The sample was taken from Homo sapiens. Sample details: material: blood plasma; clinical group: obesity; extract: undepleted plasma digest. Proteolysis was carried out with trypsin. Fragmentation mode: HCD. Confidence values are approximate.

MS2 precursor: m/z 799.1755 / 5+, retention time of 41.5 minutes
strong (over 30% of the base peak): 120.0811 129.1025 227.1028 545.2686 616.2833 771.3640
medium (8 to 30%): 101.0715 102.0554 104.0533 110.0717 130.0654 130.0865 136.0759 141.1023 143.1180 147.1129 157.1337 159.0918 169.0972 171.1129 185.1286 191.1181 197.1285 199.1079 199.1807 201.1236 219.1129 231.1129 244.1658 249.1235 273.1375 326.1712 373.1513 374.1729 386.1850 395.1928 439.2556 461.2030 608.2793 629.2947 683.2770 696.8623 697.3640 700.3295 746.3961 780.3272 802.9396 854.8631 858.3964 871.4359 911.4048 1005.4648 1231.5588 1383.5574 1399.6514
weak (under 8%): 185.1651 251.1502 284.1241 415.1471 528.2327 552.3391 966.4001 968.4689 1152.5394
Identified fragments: 545.2686 y5+ | 273.1375 y5++ | 771.3640 y7+ +PE | 386.1850 y7++ | 858.3964 y8+ +S | 1005.4648 y9+ +F | 1231.5588 y11+ +PE | 616.2833 y11++ | 1399.6514 y13+ +PA | 700.3295 y13++ | 251.1502 b2+ +LH | 608.2793 b5+ +DNQ | 780.3272 b7+ +N(+0.98)G | 966.4001 b8+ +W | 1383.5574 b13+ | 854.8631 b16++ +PVE | 911.4048 b17++ +L | 683.2770 b13-H2O++ | 141.1023 internal-AP-CO | 169.0972 internal-AP | 197.1285 internal-PV | 199.1079 internal-PE-CO | 201.1236 internal-LS | 227.1028 internal-PE | 326.1712 internal-PVE | 374.1729 internal-PEF | 395.1928 internal-PAPE | 439.2556 internal-PVEL | 461.2030 internal-PEFS | 552.3391 internal-PVELI | 629.2947 internal-PAPEFS | 101.0715 immonium Q | 102.0554 immonium E | 110.0717 immonium H | 120.0811 immonium F | 159.0918 immonium W
Top candidate: LHDNQN(+0.98)GWSGDSAPVELILSDETLPAPEFSPEPESGR
Match probability: 0.85
Other contenders: something unlisted [0.15]
Molecular formula: C173H259N45O64 | Precursor mass error: +0.4 ppm | Intensity explained: 64% | Protein: Alpha-1B-glycoprotein (A1BG, P04217) | Protein positions: 283-319 | Precursor neutral mass: 3990.841 Da | Order not fixed by the main ion series: L1-H2, D3-Q5, N6-G7, S9-A13, P14-E16, I18-L24, P25-A26, P27-E28, P31-E32, P33-R37